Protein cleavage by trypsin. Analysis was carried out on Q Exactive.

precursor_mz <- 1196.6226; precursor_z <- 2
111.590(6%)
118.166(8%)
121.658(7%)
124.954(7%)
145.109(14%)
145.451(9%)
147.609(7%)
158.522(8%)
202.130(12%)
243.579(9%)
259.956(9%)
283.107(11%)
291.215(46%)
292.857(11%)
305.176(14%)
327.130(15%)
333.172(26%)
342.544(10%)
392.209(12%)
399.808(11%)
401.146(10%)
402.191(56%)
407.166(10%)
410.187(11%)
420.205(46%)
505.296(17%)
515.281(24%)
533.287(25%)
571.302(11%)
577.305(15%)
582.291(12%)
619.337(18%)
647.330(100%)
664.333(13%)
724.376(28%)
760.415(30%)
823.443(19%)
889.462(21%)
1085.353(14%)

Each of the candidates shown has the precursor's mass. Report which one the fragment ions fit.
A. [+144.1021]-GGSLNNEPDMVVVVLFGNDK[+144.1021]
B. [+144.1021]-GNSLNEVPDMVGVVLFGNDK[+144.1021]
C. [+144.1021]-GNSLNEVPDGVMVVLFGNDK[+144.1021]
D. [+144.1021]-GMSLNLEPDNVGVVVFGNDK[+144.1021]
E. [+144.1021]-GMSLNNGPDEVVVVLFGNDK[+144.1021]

Answer: D
The number of matched b and y ions is 4 for A, 4 for B, 4 for C, 11 for D and 8 for E.

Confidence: 0.99
Matched peaks:
291.215	y1
577.305	y4
724.376	y5
823.443	y6
202.130	b1
333.172	b2
420.205	b3
533.287	b4
647.330	b5
760.415	b6
889.462	b7
402.191	b3-H2O
515.281	b4-H2O
305.176	a2
392.209	a3
505.296	a4
619.337	a5
327.130	internal PDN
582.291	internal PDNVGV
145.109	tag ion